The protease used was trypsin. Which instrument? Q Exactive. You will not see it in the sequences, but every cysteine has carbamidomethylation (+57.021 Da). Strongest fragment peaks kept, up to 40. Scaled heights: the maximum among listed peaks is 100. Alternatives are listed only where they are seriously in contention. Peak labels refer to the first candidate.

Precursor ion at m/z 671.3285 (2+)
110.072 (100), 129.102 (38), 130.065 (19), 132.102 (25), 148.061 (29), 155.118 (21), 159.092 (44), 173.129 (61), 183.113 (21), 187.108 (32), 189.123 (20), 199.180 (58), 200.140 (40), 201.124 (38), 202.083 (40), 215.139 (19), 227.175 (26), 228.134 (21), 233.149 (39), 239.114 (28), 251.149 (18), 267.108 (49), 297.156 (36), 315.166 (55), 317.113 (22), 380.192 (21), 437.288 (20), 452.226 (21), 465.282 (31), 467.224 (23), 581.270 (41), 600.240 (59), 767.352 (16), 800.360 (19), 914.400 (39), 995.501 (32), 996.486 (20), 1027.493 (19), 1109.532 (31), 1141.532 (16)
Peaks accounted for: 148.06 -> y1, 600.24 -> y4, 800.36 -> y6, 914.40 -> y7, 1027.49 -> y8, 1141.53 -> y9, 201.12 -> b2, 315.17 -> b3, 183.11 -> b2-H2O, 297.16 -> b3-H2O, 173.13 -> a2, 200.14 -> internal-NL-CO, 202.08 -> internal-SN, 228.13 -> internal-NL, 239.11 -> internal-HE-CO, 251.15 -> internal-LH, 267.11 -> internal-HE, 380.19 -> internal-LHE, 452.23 -> internal-NSLH, 467.22 -> internal-SLHE, 110.07 -> immonium H, 159.09 -> immonium W
Possible identities:
1. LSNLNSLHEWE, confident
Chemical formula: C59H88N16O20 | Monoisotopic mass: 1340.6361 Da | Precursor mass error: +4.7 ppm | Share of listed intensity explained: 61% | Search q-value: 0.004 | Observed mass: 1340.642 Da | Peptide ends: one end was not made by the enzyme | Order taken from the database: L1-S2, S6-L7, H8-W10